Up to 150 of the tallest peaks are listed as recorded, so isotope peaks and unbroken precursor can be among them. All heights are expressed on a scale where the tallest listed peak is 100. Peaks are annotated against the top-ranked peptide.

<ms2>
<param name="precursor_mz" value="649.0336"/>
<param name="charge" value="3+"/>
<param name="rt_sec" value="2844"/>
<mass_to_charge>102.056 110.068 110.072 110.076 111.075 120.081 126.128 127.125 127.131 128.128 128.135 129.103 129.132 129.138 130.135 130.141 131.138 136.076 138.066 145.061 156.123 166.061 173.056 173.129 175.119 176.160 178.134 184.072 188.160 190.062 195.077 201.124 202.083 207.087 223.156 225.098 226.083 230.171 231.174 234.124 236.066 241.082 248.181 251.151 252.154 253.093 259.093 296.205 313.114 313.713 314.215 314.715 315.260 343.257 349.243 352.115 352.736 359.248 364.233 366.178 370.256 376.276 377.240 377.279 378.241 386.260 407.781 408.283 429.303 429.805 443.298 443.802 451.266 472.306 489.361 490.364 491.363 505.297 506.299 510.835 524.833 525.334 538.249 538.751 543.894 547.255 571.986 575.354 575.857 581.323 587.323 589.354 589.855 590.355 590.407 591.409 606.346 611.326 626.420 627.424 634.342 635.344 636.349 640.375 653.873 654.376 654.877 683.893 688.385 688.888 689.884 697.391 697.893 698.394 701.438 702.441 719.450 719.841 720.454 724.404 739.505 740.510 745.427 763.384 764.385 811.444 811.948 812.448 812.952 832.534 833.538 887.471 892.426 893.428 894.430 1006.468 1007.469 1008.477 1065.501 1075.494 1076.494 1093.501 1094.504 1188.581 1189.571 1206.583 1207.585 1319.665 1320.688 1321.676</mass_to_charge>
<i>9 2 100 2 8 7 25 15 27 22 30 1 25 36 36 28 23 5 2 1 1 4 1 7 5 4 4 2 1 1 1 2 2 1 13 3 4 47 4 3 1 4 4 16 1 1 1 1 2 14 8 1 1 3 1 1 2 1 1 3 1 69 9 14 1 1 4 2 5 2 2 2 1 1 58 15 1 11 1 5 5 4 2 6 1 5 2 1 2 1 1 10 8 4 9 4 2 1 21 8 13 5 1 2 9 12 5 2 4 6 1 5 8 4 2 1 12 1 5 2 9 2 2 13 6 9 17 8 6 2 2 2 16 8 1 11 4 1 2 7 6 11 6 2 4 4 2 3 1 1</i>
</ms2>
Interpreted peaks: {"102.056": "imm(E)", "110.072": "imm(H)", "111.075": "imm(H) isotope", "120.081": "imm(F)", "126.128": "reporter ion", "127.125": "reporter ion", "127.131": "reporter ion", "128.128": "reporter ion", "128.135": "reporter ion", "129.132": "reporter ion", "129.138": "reporter ion", "130.135": "reporter ion", "130.141": "reporter ion", "131.138": "reporter ion", "173.129": "int SL-CO", "184.072": "int NS-H2O", "201.124": "int SL", "202.083": "int NS", "223.156": "int LH-CO", "230.171": "tag ion", "231.174": "tag ion isotope", "241.082": "int EE-H2O", "251.151": "int LH", "252.154": "int LH isotope", "259.093": "int EE", "313.713": "y3++", "314.215": "y3++ isotope", "314.715": "y3++ 2nd isotope", "349.243": "a1+", "359.248": "y1-NH3+", "364.233": "int LLH", "370.256": "y4++", "376.276": "y1+", "377.240": "b1+", "377.279": "y1+ isotope", "378.241": "b1+ isotope", "451.266": "int SLLH", "489.361": "y2+", "490.364": "y2+ isotope", "491.363": "y2+ 2nd isotope", "505.297": "b2+", "506.299": "b2+ isotope", "606.346": "a3+", "626.420": "y3+", "627.424": "y3+ isotope", "634.342": "b3+", "635.344": "b3+ isotope", "636.349": "b3+ 2nd isotope", "739.505": "y4+", "740.510": "y4+ isotope", "763.384": "b4+", "764.385": "b4+ isotope", "892.426": "b5+", "893.428": "b5+ isotope", "894.430": "b5+ 2nd isotope", "1006.468": "b6+", "1007.469": "b6+ isotope", "1008.477": "b6+ 2nd isotope", "1065.501": "a7+", "1075.494": "b7-H2O+", "1076.494": "b7-H2O+ isotope", "1093.501": "b7+", "1094.504": "b7+ isotope", "1188.581": "b8-H2O+", "1206.583": "b8+", "1207.585": "b8+ isotope", "1319.665": "b9+"}
Sequences that fit:
  (tmt)-FQEEENSLLHLK(tmt) | 0.99
PTMs: a TMT 6/10/11-plex tag on the N-terminus and a TMT 6/10/11-plex tag on K12
Chemical formula: C82[13C]8H143N19[15N]2O26
Mass error: +3.5 ppm
Bond coverage: 11 of 11
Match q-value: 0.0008
Protein: Serum paraoxonase/arylesterase 2 (Pon2, Q62086)
Stretches of unproven order: none

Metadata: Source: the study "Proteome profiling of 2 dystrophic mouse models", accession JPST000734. The material is from Mus musculus. The sample: strain: C57BL/6 background; material: tibialis anterior muscle; health: mixed: healthy and Duchenne muscular dystrophy models; time: 80 weeks of age; multiplexed genotypes: wild type, mdx, mdx52 (3 mice each); fraction: IEF fraction 72. Protease for the digest: trypsin. Which instrument and fragmentation? Q Exactive and HCD.